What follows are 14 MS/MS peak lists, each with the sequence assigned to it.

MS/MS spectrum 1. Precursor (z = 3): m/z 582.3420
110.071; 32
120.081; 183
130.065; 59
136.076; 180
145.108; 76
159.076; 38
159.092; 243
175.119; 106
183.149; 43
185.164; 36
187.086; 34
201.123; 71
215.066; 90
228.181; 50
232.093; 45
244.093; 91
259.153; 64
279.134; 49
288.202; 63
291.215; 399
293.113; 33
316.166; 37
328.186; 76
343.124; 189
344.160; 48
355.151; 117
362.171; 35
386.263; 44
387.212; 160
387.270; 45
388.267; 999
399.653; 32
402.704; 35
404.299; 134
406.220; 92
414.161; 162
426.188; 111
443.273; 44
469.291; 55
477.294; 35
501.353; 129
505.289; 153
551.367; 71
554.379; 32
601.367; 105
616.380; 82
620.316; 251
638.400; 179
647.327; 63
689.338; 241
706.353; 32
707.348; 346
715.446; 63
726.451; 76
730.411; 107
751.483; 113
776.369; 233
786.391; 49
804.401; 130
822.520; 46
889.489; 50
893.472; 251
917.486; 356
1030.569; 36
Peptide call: [iTRAQ4plex]-NFVDSPIIVDIPK[iTRAQ4plex] (firm)
Formula: C76[13C]6H133N17[15N]2O22
Order taken from the database: none
Fragment assignments: {"120.081": "imm F", "145.108": "whole tag", "259.153": "b(1)", "291.215": "y(1)", "328.186": "internal IVD", "362.171": "internal FVD", "388.267": "y(2)", "406.220": "b(2)", "477.294": "a(3)", "501.353": "y(3)", "505.289": "b(3)", "616.380": "y(4)", "620.316": "b(4)", "689.338": "b(5)-H2O", "707.348": "b(5)", "715.446": "y(5)", "786.391": "b(6)-H2O", "804.401": "b(6)", "889.489": "a(7)", "917.486": "b(7)", "1030.569": "b(8)"}

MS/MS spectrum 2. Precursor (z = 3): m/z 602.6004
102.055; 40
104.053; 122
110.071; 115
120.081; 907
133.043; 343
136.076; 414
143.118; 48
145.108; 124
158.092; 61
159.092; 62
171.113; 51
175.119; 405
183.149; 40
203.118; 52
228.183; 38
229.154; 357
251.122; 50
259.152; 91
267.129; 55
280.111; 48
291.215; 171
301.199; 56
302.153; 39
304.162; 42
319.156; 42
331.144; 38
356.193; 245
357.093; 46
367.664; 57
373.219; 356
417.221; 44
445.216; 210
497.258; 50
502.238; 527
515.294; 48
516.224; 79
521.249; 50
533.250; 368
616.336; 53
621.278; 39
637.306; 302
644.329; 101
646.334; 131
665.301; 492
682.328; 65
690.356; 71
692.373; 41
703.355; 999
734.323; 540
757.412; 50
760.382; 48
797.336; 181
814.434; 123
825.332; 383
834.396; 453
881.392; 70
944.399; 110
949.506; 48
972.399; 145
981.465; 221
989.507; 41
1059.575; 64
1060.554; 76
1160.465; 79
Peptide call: [iTRAQ4plex]-NGEGYC[Carbamidomethyl]FMGLC[Carbamidomethyl]PTR (firm)
Formula: C73[13C]3H116N21[15N]O23S3
Order taken from the database: G2-E3, P12-T13
Fragment assignments: {"102.055": "imm E", "104.053": "imm M", "120.081": "imm F", "133.043": "imm C(cam)", "136.076": "imm Y", "143.118": "internal GL-CO", "145.108": "whole tag", "158.092": "y(1)-NH3", "171.113": "internal GL", "175.119": "y(1)", "259.152": "b(1)", "267.129": "y(4)(2+)", "302.153": "internal MGL", "331.144": "internal GLC[Carbamidomethyl]", "356.193": "y(3)-NH3", "373.219": "y(3)", "417.221": "a(3)", "445.216": "b(3)", "502.238": "b(4)", "516.224": "y(4)-NH3", "533.250": "y(4)", "637.306": "a(5)", "646.334": "y(5)", "665.301": "b(5)", "703.355": "y(6)", "797.336": "a(6)", "825.332": "b(6)", "834.396": "y(7)", "944.399": "a(7)", "972.399": "b(7)", "981.465": "y(8)", "1160.465": "b(9)"}

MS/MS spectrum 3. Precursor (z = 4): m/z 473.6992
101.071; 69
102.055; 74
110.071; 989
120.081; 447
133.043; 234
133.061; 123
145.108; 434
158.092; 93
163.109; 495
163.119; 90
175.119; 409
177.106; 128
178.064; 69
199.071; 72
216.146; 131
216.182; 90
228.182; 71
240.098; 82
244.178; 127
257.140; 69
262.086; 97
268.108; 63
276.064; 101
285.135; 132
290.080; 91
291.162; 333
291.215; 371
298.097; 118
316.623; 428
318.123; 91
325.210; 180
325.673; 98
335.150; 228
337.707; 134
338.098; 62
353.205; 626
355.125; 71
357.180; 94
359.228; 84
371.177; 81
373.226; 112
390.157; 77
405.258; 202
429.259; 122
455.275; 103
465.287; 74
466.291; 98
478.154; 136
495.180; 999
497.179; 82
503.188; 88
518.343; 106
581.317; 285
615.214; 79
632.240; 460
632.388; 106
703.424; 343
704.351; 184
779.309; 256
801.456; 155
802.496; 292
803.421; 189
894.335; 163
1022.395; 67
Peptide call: [iTRAQ4plex]-AHLDC[Carbamidomethyl]EQDFHC[Carbamidomethyl]C[Carbamidomethyl]R (firm)
Formula: C73[13C]3H114N25[15N]O25S3
Order taken from the database: none
Fragment assignments: {"101.071": "imm Q", "102.055": "imm E", "110.071": "imm H", "120.081": "imm F", "133.043": "imm C(cam)", "145.108": "whole tag", "158.092": "y(1)-NH3", "175.119": "y(1)", "177.106": "b(2)(2+)", "216.146": "b(1)", "257.140": "internal FH-CO", "262.086": "internal C[Carbamidomethyl]E-CO", "276.064": "internal DC[Carbamidomethyl]", "285.135": "internal FH", "290.080": "internal C[Carbamidomethyl]E", "291.162": "b(4)(2+)", "298.097": "internal HC[Carbamidomethyl]", "316.623": "y(4)(2+)", "318.123": "y(2)-NH3", "325.210": "a(2)", "335.150": "y(2)", "353.205": "b(2)", "371.177": "b(5)(2+)", "390.157": "y(5)(2+)", "466.291": "b(3)", "478.154": "y(3)-NH3", "495.180": "y(3)", "503.188": "y(7)-NH3(2+)", "581.317": "b(4)", "615.214": "y(4)-NH3", "632.240": "y(4)", "779.309": "y(5)", "894.335": "y(6)", "1022.395": "y(7)"}

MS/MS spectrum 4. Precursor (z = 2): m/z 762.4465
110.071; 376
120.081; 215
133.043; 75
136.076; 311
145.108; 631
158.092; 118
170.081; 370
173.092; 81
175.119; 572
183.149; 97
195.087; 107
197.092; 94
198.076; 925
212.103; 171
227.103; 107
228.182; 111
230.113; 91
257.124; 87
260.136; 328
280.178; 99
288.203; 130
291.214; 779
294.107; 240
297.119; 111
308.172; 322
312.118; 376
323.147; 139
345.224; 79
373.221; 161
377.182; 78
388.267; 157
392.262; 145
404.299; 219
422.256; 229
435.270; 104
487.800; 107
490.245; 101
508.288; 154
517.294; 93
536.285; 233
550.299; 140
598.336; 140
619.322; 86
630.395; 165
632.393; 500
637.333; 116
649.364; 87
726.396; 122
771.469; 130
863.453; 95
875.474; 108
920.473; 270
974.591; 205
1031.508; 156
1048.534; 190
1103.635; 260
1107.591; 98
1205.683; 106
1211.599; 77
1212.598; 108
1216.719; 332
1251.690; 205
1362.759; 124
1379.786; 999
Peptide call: [iTRAQ4plex]-YLESVRPLMK[iTRAQ4plex] (firm)
Formula: C64[13C]6H118N16[15N]2O17S
Order taken from the database: V5-R6, P7-L8
Fragment assignments: {"136.076": "imm Y", "145.108": "whole tag", "280.178": "a(1)", "291.214": "y(1)", "308.172": "b(1)", "422.256": "y(2)", "487.800": "y(7)(2+)", "550.299": "b(3)", "619.322": "b(4)-H2O", "632.393": "y(4)", "637.333": "b(4)", "771.469": "y(5)-NH3", "875.474": "b(6)-NH3", "974.591": "y(7)", "1103.635": "y(8)", "1216.719": "y(9)"}

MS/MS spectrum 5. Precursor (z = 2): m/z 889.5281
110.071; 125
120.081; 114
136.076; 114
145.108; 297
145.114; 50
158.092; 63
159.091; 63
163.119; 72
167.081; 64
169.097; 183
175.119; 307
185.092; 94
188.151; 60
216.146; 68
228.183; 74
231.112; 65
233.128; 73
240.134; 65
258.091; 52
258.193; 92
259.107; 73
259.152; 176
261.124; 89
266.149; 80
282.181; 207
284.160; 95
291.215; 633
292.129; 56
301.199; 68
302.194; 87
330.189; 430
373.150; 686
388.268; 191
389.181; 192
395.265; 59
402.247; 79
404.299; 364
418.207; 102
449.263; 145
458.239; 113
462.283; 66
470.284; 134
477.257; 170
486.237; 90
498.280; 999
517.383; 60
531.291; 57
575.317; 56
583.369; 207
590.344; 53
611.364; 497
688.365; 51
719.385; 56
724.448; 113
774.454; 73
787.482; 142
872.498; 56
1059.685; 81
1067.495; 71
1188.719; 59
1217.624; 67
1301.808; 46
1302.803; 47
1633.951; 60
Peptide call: [iTRAQ4plex]-ANFLEK[iTRAQ4plex]PVLGFVR (firm)
Formula: C79[13C]6H136N20[15N]2O19
Order taken from the database: P7-V12
Fragment assignments: {"120.081": "imm F", "145.108": "whole tag", "158.092": "y(1)-NH3", "175.119": "y(1)", "188.151": "a(1)", "216.146": "b(1)", "302.194": "a(2)", "330.189": "b(2)", "449.263": "a(3)", "477.257": "b(3)", "590.344": "b(4)", "719.385": "b(5)", "787.482": "y(7)", "1059.685": "y(8)", "1188.719": "y(9)", "1301.808": "y(10)", "1302.803": "y(10)+i"}

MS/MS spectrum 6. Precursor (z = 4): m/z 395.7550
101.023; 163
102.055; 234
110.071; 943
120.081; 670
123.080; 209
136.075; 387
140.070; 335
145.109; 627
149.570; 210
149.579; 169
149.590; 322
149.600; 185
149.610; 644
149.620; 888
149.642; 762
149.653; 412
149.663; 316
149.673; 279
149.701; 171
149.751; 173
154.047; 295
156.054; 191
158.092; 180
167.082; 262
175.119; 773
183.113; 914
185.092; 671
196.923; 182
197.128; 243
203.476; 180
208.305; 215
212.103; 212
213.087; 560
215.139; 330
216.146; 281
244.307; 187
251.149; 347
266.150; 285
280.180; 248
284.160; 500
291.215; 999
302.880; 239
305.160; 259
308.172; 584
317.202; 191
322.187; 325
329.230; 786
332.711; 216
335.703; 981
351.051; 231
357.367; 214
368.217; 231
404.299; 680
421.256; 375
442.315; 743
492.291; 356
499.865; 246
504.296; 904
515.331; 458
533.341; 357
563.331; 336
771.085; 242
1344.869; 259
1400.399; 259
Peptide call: [iTRAQ4plex]-ALLLEILHEIK[iTRAQ4plex] (firm)
Formula: C69[13C]6H130N16[15N]2O18
Order taken from the database: L4-L7
Fragment assignments: {"102.055": "imm E", "110.071": "imm H", "145.109": "whole tag", "216.146": "b(1)", "291.215": "y(1)", "329.230": "b(2)", "335.703": "y(4)(2+)", "404.299": "y(2)", "442.315": "b(3)", "515.331": "y(3)-H2O", "533.341": "y(3)"}

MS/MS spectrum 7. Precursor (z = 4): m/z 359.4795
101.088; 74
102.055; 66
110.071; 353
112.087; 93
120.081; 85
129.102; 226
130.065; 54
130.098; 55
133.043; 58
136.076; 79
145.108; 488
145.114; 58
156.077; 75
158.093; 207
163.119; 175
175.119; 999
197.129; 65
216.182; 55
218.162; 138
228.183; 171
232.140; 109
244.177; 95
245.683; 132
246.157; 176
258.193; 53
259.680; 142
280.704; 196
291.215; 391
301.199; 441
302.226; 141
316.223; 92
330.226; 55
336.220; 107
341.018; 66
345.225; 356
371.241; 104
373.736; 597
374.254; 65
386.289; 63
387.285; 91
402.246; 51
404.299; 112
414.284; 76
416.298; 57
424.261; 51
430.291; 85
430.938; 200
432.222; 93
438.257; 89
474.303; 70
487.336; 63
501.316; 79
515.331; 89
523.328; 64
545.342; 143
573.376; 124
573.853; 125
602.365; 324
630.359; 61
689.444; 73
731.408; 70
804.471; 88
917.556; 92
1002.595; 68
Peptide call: [iTRAQ4plex]-TK[iTRAQ4plex]LDELK[iTRAQ4plex]R (firm)
Formula: C55[13C]9H115N16[15N]3O17
Order taken from the database: L6-K7
Fragment assignments: {"102.055": "imm E", "112.087": "imm R-NH3", "145.108": "whole tag", "158.093": "y(1)-NH3", "175.119": "y(1)", "218.162": "a(1)", "246.157": "b(1)", "259.680": "b(2)(2+)", "280.704": "y(3)(2+)", "316.223": "b(3)(2+)", "336.220": "y(4)-H2O(2+)", "345.225": "y(4)(2+)", "373.736": "b(4)(2+)", "430.291": "y(2)-NH3", "438.257": "b(5)(2+)", "501.316": "internal K[iTRAQ4plex]LD", "515.331": "internal ELK[iTRAQ4plex]", "630.359": "internal K[iTRAQ4plex]LDE", "689.444": "y(4)", "804.471": "y(5)", "917.556": "y(6)"}

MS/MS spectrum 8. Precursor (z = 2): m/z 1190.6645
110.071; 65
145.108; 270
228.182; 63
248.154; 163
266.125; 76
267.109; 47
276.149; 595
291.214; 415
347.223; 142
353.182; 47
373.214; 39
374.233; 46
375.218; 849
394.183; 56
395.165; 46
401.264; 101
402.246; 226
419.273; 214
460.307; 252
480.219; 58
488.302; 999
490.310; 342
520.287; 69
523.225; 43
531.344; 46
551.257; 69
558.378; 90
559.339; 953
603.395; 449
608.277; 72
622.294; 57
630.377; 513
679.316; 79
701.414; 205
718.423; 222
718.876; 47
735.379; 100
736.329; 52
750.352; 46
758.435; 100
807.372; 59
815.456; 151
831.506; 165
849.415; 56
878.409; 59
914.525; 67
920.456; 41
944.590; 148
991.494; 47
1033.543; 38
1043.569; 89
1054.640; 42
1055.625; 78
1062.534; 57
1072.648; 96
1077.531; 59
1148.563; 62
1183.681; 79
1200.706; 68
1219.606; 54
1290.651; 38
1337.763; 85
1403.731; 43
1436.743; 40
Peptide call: [iTRAQ4plex]-MVLAAAGGVEHQQLLDLAQK[iTRAQ4plex] (firm)
Formula: C99[13C]6H178N28[15N]2O30S
Order taken from the database: none
Fragment assignments: {"110.071": "imm H", "145.108": "whole tag", "248.154": "a(1)", "266.125": "internal HQ", "267.109": "internal EH", "276.149": "b(1)", "291.214": "y(1)", "347.223": "a(2)", "375.218": "b(2)", "394.183": "internal HQQ", "395.165": "internal EHQ", "401.264": "y(2)-H2O", "402.246": "y(2)-NH3", "419.273": "y(2)", "460.307": "a(3)", "488.302": "b(3)", "490.310": "y(3)", "523.225": "internal EHQQ", "531.344": "a(4)", "559.339": "b(4)", "603.395": "y(4)", "630.377": "b(5)", "701.414": "b(6)", "718.423": "y(5)", "718.876": "b(13)(2+)", "758.435": "b(7)", "815.456": "b(8)", "831.506": "y(6)", "914.525": "b(9)", "944.590": "y(7)", "1043.569": "b(10)", "1054.640": "y(8)-H2O", "1055.625": "y(8)-NH3", "1072.648": "y(8)", "1183.681": "y(9)-NH3", "1200.706": "y(9)", "1337.763": "y(10)", "1436.743": "b(13)"}

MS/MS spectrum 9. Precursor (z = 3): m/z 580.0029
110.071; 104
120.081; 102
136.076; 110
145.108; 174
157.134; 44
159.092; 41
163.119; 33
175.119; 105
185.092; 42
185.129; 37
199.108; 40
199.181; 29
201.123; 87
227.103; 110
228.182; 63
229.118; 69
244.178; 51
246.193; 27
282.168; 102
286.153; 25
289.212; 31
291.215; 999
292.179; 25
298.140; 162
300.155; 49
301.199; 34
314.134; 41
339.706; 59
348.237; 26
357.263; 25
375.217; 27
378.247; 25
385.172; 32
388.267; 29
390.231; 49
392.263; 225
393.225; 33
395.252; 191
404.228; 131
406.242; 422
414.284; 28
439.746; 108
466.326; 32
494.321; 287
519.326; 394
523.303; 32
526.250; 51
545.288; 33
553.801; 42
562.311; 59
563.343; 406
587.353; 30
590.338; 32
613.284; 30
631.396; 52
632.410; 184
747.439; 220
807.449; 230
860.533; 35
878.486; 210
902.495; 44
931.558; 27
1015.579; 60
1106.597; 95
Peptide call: [iTRAQ4plex]-HLVSPEALDLLDK[iTRAQ4plex] (firm)
Formula: C73[13C]6H132N18[15N]2O23
Order taken from the database: S4-P5
Fragment assignments: {"110.071": "imm H", "145.108": "whole tag", "157.134": "internal AL-CO", "185.092": "internal SP", "185.129": "internal AL", "199.108": "internal PE-CO", "201.123": "internal LD-CO", "227.103": "internal PE", "229.118": "internal LD", "282.168": "b(1)", "291.215": "y(1)", "298.140": "internal PEA", "300.155": "internal ALD", "314.134": "internal SPE", "339.706": "b(5)(2+)", "385.172": "internal SPEA", "395.252": "b(2)", "404.228": "b(6)(2+)", "406.242": "y(2)", "439.746": "b(7)(2+)", "466.326": "a(3)", "494.321": "b(3)", "519.326": "y(3)", "526.250": "internal PEALD", "553.801": "b(9)(2+)", "563.343": "b(4)-H2O", "632.410": "y(4)", "747.439": "y(5)", "807.449": "b(6)", "878.486": "b(7)", "931.558": "y(7)", "1106.597": "b(9)"}

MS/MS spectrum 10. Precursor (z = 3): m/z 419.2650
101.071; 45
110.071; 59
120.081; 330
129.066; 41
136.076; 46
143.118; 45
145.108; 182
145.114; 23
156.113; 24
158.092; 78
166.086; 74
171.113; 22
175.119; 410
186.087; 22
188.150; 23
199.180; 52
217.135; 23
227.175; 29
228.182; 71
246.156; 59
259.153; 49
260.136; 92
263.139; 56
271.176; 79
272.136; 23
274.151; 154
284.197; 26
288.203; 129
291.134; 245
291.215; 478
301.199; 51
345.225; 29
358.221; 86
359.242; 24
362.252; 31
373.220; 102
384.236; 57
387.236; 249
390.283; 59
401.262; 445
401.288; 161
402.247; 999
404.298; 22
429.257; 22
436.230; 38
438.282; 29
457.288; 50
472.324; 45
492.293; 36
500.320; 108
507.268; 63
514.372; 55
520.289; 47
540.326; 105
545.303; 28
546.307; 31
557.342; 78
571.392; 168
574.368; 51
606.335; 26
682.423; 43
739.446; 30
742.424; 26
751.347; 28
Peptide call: [iTRAQ4plex]-ELLGQGLLLR (firm)
Formula: C54[13C]3H102N15[15N]O15
Order taken from the database: none
Fragment assignments: {"101.071": "imm Q", "145.108": "whole tag", "158.092": "y(1)-NH3", "175.119": "y(1)", "246.156": "a(1)", "271.176": "y(2)-NH3", "274.151": "b(1)", "284.197": "internal LLG", "288.203": "y(2)", "359.242": "a(2)", "387.236": "b(2)", "401.288": "y(3)", "472.324": "a(3)", "500.320": "b(3)", "514.372": "y(4)", "557.342": "b(4)", "571.392": "y(5)", "682.423": "y(6)-NH3", "739.446": "y(7)-NH3", "742.424": "b(6)"}

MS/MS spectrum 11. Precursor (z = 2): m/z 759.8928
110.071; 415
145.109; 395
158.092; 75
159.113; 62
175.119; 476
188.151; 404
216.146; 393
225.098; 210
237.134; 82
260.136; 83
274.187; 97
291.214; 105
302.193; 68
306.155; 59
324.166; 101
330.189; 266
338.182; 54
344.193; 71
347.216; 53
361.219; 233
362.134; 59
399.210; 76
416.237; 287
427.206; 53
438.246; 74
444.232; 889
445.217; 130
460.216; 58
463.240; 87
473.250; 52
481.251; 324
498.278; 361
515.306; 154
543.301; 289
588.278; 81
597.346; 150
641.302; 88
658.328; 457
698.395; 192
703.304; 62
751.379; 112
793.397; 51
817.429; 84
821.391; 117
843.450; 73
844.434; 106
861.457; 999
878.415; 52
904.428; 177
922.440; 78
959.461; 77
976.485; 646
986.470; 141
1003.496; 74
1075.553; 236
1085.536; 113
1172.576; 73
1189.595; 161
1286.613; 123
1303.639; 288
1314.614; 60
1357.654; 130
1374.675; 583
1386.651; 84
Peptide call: [iTRAQ4plex]-ANNVDYTVHSVR (firm)
Formula: C62[13C]3H103N20[15N]O21
Order taken from the database: none
Fragment assignments: {"110.071": "imm H", "145.109": "whole tag", "158.092": "y(1)-NH3", "175.119": "y(1)", "188.151": "a(1)", "216.146": "b(1)", "225.098": "internal HS", "237.134": "internal VH", "274.187": "y(2)", "302.193": "a(2)", "306.155": "internal VHS-H2O", "324.166": "internal VHS", "330.189": "b(2)", "338.182": "internal TVH", "344.193": "y(3)-NH3", "361.219": "y(3)", "416.237": "a(3)", "427.206": "b(3)-NH3", "444.232": "b(3)", "481.251": "y(4)-NH3", "498.278": "y(4)", "515.306": "a(4)", "543.301": "b(4)", "597.346": "y(5)", "641.302": "b(5)-NH3", "658.328": "b(5)", "698.395": "y(6)", "751.379": "prec-NH3(2+)", "793.397": "a(6)", "821.391": "b(6)", "843.450": "y(7)-H2O", "844.434": "y(7)-NH3", "861.457": "y(7)", "904.428": "b(7)-H2O", "922.440": "b(7)", "959.461": "y(8)-NH3", "976.485": "y(8)", "1003.496": "b(8)-H2O", "1075.553": "y(9)", "1172.576": "y(10)-NH3", "1189.595": "y(10)", "1286.613": "y(11)-NH3", "1303.639": "y(11)"}

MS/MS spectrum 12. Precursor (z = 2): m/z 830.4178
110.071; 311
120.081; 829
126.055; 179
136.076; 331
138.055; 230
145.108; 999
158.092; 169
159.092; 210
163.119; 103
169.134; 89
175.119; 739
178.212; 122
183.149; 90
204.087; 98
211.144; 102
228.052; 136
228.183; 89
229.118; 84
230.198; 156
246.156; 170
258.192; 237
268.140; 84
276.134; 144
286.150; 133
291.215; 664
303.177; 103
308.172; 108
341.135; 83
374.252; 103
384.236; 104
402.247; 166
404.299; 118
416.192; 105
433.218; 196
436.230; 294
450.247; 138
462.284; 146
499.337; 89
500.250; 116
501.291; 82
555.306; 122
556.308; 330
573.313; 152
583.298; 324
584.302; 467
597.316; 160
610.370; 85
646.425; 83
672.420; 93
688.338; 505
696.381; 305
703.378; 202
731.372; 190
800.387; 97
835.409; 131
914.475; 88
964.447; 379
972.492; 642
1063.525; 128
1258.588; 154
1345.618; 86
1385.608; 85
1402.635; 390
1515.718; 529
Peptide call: [iTRAQ4plex]-LGSGNDFEVFFQR (firm)
Formula: C73[13C]3H110N19[15N]O22
Order taken from the database: G4-N5
Fragment assignments: {"120.081": "imm F", "145.108": "whole tag", "158.092": "y(1)-NH3", "175.119": "y(1)", "229.118": "internal EV", "230.198": "a(1)", "258.192": "b(1)", "276.134": "internal FQ", "286.150": "y(2)-NH3", "303.177": "y(2)", "374.252": "a(3)", "384.236": "b(3)-H2O", "402.247": "b(3)", "433.218": "y(3)-NH3", "450.247": "y(3)", "555.306": "b(5)-H2O", "573.313": "b(5)", "597.316": "y(4)", "688.338": "b(6)", "696.381": "y(5)", "835.409": "b(7)", "964.447": "b(8)", "972.492": "y(7)", "1063.525": "b(9)", "1258.588": "y(10)", "1345.618": "y(11)", "1385.608": "y(12)-NH3", "1402.635": "y(12)"}

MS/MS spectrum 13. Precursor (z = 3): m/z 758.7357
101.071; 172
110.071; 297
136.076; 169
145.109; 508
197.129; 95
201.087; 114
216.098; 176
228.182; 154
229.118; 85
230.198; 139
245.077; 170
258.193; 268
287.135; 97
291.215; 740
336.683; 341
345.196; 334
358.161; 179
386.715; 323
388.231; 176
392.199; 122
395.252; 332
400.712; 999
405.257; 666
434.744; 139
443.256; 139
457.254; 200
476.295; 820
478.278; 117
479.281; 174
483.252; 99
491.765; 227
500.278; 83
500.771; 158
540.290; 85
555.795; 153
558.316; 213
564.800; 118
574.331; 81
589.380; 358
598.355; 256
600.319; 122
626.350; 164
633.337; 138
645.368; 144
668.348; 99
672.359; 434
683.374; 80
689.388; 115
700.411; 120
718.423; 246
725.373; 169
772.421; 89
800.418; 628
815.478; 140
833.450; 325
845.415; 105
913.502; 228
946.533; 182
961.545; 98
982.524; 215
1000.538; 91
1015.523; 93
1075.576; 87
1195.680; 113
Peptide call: [iTRAQ4plex]-LHYNQLSQAELDELANK[iTRAQ4plex] (firm)
Formula: C94[13C]6H160N26[15N]2O32
Order taken from the database: none
Fragment assignments: {"101.071": "imm Q", "110.071": "imm H", "136.076": "imm Y", "145.109": "whole tag", "201.087": "internal AE", "216.098": "internal SQ", "229.118": "internal LD", "230.198": "a(1)", "245.077": "internal DE", "258.193": "b(1)", "287.135": "internal SQA", "291.215": "y(1)", "336.683": "b(4)(2+)", "358.161": "internal ELD", "388.231": "y(2)-NH3", "392.199": "b(5)-NH3(2+)", "395.252": "b(2)", "400.712": "b(5)(2+)", "405.257": "y(2)", "457.254": "b(6)(2+)", "476.295": "y(3)", "491.765": "b(7)-H2O(2+)", "500.771": "b(7)(2+)", "555.795": "b(8)-H2O(2+)", "558.316": "b(3)", "564.800": "b(8)(2+)", "589.380": "y(4)", "600.319": "b(9)(2+)", "672.359": "b(4)", "700.411": "y(5)-H2O", "718.423": "y(5)", "772.421": "a(5)", "800.418": "b(5)", "833.450": "y(6)", "913.502": "b(6)", "946.533": "y(7)", "982.524": "b(7)-H2O", "1000.538": "b(7)", "1075.576": "y(8)"}

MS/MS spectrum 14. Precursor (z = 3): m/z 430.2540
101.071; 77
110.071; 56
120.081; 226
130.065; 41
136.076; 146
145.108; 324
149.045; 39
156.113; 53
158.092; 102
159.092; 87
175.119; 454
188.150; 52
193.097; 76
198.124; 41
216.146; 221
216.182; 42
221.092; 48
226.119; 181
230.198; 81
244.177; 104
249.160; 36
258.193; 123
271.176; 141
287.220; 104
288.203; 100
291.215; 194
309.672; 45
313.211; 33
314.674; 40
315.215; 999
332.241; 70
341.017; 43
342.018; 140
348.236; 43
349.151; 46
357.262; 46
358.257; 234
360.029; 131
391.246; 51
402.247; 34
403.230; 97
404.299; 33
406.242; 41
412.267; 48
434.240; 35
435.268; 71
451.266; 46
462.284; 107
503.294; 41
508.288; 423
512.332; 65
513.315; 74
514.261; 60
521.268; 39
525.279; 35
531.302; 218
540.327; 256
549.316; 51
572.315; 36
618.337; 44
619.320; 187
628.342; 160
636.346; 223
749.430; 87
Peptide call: [iTRAQ4plex]-AVPQLQGYLR (firm)
Formula: C56[13C]3H97N16[15N]O15
Order taken from the database: none
Fragment assignments: {"101.071": "imm Q", "136.076": "imm Y", "145.108": "whole tag", "158.092": "y(1)-NH3", "175.119": "y(1)", "188.150": "a(1)", "193.097": "internal GY-CO", "198.124": "internal PQ-CO", "216.146": "b(1)", "221.092": "internal GY", "226.119": "internal PQ", "271.176": "y(2)-NH3", "287.220": "a(2)", "288.203": "y(2)", "315.215": "b(2)", "349.151": "internal QGY", "412.267": "b(3)", "434.240": "y(3)-NH3", "451.266": "y(3)", "508.288": "y(4)", "512.332": "a(4)", "540.327": "b(4)", "619.320": "y(5)-NH3", "636.346": "y(5)", "749.430": "y(6)"}

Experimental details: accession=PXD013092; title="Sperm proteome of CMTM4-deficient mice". The material is from Mus musculus. Conditions of this sample: material: sperm; itraq mix: Cmtm4 knockout and wild type. Digestion of the proteins employed trypsin. Recorded on Q Exactive.